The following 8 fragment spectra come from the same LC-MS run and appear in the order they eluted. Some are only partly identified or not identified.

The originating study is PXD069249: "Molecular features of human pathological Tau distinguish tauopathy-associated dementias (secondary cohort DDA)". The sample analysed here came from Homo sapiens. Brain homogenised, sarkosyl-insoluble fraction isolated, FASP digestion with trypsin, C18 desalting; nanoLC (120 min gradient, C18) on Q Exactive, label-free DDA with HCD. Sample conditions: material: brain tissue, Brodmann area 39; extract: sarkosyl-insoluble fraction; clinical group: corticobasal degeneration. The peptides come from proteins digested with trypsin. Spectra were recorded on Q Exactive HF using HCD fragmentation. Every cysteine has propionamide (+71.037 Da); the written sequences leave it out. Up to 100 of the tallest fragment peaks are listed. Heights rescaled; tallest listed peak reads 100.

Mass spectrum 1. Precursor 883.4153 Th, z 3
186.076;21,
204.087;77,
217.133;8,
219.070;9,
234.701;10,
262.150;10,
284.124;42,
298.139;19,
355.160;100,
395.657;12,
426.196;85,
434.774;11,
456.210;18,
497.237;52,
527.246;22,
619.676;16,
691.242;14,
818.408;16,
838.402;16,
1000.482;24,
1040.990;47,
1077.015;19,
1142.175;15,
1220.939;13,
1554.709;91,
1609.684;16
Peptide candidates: unassigned

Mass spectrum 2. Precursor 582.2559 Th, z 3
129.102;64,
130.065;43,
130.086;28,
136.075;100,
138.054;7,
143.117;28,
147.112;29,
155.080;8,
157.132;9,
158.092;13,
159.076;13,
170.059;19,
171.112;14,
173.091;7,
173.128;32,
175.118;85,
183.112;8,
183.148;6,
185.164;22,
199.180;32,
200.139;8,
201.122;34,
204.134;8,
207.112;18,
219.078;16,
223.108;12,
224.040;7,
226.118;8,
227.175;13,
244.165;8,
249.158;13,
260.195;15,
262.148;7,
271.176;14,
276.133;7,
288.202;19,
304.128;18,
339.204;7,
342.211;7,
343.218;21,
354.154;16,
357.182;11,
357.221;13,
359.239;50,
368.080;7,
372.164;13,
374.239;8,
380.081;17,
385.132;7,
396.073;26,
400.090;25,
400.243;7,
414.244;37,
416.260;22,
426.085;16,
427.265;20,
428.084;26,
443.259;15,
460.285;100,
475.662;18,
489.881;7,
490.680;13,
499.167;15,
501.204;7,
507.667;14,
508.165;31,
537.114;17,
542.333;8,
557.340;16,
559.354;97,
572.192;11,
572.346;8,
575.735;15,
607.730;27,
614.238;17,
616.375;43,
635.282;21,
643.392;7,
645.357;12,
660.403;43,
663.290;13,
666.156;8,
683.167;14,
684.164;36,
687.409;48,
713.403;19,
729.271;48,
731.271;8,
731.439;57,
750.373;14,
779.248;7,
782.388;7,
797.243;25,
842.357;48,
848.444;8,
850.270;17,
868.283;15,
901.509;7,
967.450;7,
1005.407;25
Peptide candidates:
1. FSHEEIAM[Oxidation]ATVTALR with an iron(III) ion in place of three protons (+52.911 Da); the site is not settled (high, 90%)
Taxon: Homo sapiens
Interpreted peaks: {"460.285": "y4", "559.354": "y5", "175.118": "y1", "731.439": "y7", "359.239": "y3", "660.403": "y6", "288.202": "y2", "207.112": "a2", "354.154": "b3-H2O", "443.259": "y4-NH3", "683.167": "b5", "271.176": "y2-NH3", "507.667": "b8++", "372.164": "b3", "357.221": "y7-H2O++", "158.092": "y1-NH3", "542.333": "y5-NH3", "342.211": "y3-NH3", "501.204": "b4"}

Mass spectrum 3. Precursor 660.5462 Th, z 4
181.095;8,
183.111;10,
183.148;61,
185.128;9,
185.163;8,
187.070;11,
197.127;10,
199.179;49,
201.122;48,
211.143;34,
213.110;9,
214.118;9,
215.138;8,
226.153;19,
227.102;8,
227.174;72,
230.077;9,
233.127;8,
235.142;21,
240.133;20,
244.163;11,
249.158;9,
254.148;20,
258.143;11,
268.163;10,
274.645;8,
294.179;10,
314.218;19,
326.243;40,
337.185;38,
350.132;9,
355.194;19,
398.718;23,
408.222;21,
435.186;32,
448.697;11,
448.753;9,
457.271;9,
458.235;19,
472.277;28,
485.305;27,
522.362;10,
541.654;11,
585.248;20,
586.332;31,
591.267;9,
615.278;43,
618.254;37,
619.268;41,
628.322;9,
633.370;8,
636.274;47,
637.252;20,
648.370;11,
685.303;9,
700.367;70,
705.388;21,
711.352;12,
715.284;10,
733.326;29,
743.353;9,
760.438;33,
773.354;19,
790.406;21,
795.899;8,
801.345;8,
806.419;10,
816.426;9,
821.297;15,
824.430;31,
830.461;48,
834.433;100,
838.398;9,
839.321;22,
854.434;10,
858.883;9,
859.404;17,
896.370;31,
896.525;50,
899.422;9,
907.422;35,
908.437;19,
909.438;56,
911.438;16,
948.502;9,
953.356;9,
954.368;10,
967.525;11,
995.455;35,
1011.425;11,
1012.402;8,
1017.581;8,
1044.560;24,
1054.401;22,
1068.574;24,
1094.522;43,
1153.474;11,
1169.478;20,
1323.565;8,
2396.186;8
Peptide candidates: unassigned

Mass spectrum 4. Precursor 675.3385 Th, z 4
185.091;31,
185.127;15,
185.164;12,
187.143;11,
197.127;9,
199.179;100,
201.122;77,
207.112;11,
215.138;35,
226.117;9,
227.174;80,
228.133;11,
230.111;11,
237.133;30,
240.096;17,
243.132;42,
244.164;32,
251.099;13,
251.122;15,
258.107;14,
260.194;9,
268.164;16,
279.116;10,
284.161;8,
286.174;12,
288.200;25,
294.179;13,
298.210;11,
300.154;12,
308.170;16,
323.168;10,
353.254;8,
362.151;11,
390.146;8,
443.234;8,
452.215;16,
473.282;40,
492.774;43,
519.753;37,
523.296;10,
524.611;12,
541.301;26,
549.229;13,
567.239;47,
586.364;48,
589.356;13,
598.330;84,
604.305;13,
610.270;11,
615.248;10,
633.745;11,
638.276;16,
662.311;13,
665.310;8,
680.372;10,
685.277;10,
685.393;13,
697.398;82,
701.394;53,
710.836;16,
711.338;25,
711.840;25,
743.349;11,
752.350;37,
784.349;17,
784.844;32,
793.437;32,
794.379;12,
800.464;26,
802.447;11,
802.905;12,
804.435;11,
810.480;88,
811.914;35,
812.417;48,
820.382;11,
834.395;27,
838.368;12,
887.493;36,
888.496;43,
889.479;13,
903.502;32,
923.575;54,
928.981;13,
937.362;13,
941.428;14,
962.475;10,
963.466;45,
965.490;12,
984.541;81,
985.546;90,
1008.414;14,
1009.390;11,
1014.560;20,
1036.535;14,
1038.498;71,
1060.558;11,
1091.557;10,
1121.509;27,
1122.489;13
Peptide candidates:
1. VHAIQCDVRDPDM[Oxidation]VQNTVSELIK picked at isotope +1 (moderate, 65%)
Interpreted peaks: {"784.844": "b13++ M+1", "903.502": "y8", "237.133": "b2", "711.840": "b12++ M+2", "711.338": "b12++ M+1", "1014.560": "y9-NH3", "784.349": "b13++", "710.836": "b12++", "308.170": "b3", "589.356": "y5", "802.905": "y14++", "286.174": "y5-H2O++", "794.379": "y14-NH3++", "838.368": "b7", "187.143": "y3++", "820.382": "b7-H2O", "260.194": "y2"}

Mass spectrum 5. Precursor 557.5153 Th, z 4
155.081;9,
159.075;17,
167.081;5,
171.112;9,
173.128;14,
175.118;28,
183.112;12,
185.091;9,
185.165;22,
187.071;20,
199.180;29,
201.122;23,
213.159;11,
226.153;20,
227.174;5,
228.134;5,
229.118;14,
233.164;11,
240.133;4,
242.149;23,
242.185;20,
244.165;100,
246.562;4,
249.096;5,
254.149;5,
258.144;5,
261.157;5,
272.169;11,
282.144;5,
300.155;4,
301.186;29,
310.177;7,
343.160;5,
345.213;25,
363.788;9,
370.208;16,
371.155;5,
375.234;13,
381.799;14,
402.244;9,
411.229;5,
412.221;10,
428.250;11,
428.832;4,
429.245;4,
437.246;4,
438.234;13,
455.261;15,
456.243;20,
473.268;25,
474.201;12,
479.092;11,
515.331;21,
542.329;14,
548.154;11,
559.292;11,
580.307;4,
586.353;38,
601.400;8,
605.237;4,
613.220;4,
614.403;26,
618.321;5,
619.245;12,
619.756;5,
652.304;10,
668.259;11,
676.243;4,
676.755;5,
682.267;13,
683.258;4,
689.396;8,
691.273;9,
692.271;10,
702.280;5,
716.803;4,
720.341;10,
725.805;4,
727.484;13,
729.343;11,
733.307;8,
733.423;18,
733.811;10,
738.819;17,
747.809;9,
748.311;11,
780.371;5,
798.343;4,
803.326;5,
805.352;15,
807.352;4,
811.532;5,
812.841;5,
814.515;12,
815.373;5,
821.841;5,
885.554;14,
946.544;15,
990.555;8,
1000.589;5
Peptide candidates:
1. LKGEMM[Oxidation]DLQHGSLFLQTPK + a calcium ion in place of two protons (+37.947 Da) (site open) (moderate, 75%)
2. LKGEM[Oxidation]MDLQHGSLFLQTPK with a calcium ion in place of two protons (+37.947 Da); the site is not settled (very low, 10%)
These differ only in where the modification sits.
Taxon: Homo sapiens
Interpreted peaks (top candidate): {"244.165": "y2", "586.353": "y5", "345.213": "y3", "473.268": "y4", "242.185": "b2", "226.153": "y2-H2O", "456.243": "y4-NH3", "733.423": "y6", "738.819": "b13-H2O++", "455.261": "y4-H2O", "682.267": "b12-H2O++", "619.245": "b10++", "748.311": "b13++ M+1", "559.292": "b5", "428.250": "b4", "747.809": "b13++", "691.273": "b12++", "990.555": "y9", "411.229": "b4-NH3", "812.841": "b14-NH3++", "228.134": "y4-H2O++", "258.144": "internal GSL", "240.133": "internal GSL-H2O"}

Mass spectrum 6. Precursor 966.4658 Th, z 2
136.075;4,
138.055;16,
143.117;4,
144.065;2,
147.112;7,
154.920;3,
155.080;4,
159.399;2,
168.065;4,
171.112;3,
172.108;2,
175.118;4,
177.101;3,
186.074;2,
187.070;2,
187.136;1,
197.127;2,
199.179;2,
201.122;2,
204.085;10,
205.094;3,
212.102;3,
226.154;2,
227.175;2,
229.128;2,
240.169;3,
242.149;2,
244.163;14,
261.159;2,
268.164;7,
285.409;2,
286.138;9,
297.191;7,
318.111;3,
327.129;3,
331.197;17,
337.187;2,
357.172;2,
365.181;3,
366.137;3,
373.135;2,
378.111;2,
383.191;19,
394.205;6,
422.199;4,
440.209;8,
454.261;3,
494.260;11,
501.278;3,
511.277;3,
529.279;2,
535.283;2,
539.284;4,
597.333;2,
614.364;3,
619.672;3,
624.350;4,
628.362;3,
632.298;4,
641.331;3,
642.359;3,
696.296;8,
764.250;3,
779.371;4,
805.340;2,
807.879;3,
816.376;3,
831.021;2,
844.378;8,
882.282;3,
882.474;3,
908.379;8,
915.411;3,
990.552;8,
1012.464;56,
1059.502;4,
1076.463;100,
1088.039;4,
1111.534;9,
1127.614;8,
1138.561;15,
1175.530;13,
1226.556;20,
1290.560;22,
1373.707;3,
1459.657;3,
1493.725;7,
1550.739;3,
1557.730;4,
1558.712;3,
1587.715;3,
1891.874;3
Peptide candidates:
1. GFIGPGIDVPAPDM[Oxidation]STGER (moderate, 75%)
Interpreted peaks: {"1076.463": "y10", "1012.464": "y10-CH4SO", "1290.560": "y12", "1226.556": "y12-CH4SO", "383.191": "internal PGID", "1175.530": "y11", "1111.534": "y11-CH4SO", "286.138": "internal GID", "844.378": "y8-CH4SO", "696.296": "y6", "908.379": "y8", "1493.725": "y15-CH4SO", "268.164": "internal IGP", "175.118": "y1", "624.350": "b7-H2O", "632.298": "y6-CH4SO", "779.371": "y15++", "1557.730": "y15", "807.879": "y16++", "1550.739": "y16-CH4SO", "614.364": "a7", "915.411": "y9-CH4SO", "501.278": "a6", "177.101": "a2", "212.102": "internal GPG", "642.359": "b7", "205.094": "b2", "529.279": "b6"}

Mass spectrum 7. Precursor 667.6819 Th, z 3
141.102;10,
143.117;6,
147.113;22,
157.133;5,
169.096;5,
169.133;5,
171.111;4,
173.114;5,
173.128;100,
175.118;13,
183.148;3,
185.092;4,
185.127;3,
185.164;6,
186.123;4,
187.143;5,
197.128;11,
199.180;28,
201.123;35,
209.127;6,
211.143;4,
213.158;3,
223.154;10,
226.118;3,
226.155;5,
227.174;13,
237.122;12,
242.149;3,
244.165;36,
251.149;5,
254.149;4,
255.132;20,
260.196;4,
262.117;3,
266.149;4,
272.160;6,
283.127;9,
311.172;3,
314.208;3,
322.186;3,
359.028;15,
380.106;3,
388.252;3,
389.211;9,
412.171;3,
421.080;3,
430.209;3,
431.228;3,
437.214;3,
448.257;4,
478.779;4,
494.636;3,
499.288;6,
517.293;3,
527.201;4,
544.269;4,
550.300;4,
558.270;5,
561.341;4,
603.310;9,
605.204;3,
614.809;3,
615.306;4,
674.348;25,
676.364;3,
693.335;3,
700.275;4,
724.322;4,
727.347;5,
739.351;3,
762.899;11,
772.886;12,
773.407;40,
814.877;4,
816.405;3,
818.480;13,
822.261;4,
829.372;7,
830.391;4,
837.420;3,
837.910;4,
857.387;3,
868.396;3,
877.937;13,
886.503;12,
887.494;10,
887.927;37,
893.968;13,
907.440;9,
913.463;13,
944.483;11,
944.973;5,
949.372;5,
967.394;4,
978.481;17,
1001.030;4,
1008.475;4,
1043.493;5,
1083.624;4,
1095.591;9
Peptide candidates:
1. ILTEAEIDAHLVALAERD plus a sodium ion in place of a proton (+21.982 Da), site not determined (high, 90%)
Taxon: Homo sapiens
Interpreted peaks: {"773.407": "y7", "887.927": "y16++", "199.180": "a2", "674.348": "y6", "978.481": "b9", "227.174": "b2", "886.503": "y8", "772.886": "y14++", "944.483": "y17++", "907.440": "b8", "603.310": "y5", "558.270": "b10++", "615.306": "b11++ M+1", "614.809": "b11++", "837.420": "y15++", "437.214": "internal IDAH", "322.186": "internal AHL"}

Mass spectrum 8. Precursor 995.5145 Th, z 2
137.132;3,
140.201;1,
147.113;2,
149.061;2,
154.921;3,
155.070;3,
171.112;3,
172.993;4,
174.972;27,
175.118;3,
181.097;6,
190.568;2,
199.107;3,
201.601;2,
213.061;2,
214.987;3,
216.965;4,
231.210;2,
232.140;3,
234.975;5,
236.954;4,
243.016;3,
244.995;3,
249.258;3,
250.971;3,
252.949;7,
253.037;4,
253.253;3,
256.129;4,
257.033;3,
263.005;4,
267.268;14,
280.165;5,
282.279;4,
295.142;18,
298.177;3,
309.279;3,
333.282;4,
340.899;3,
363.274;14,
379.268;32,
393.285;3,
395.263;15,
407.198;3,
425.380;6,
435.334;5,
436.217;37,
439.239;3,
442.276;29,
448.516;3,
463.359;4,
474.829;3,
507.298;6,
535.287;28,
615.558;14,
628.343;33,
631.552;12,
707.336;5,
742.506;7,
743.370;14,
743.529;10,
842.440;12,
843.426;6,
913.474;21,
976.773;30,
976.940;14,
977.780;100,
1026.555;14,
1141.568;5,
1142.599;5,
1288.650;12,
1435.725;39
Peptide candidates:
1. ERTGEALGVLDFNIGQNR picked at isotope +1 (low, 60%)
Interpreted peaks: {"913.474": "b9", "1026.555": "b10", "1288.650": "b12", "843.426": "y16-H2O++", "175.118": "y1"}